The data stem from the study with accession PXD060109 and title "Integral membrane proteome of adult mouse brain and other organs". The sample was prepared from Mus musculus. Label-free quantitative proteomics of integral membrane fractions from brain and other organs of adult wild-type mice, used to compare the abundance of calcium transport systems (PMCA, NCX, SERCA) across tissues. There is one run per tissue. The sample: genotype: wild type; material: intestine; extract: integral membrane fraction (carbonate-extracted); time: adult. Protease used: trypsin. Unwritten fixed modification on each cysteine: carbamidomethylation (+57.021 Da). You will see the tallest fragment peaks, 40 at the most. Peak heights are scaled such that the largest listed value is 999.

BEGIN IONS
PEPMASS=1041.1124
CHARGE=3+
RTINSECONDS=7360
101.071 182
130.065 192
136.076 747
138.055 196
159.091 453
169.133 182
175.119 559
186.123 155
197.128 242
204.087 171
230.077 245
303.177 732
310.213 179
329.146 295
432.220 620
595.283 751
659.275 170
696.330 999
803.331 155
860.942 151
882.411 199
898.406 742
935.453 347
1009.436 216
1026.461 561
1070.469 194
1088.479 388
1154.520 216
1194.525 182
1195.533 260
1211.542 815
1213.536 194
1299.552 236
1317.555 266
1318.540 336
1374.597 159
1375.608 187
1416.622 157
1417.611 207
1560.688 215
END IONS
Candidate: ETWDDRWVNDVEDSYGQQW[Oxidation]TYEQR
Confidence: 0.75
Other contenders: none in contention
Neutral mass: 3120.315 Da
Fragment assignments: 696.330 [y5], 1211.542 [y9], 595.283 [y4], 136.076 [imm. Y], 898.406 [y6], 303.177 [y2], 432.220 [y3], 1026.461 [y7], 175.119 [y1], 159.091 [imm. W], 1088.479 [b8], 329.146 [internal-VND], 1317.555 [b10], 1195.533 [y9-17 M+1], 230.077 [internal-ND], 1009.436 [y7-17], 1154.520 [y8], 1070.469 [b8-18], 1375.608 [y10 M+1], 101.071 [imm. Q], 1194.525 [y9-17], 659.275 [b10^2+], 1374.597 [y10], 1416.622 [b11], 803.331 [b6]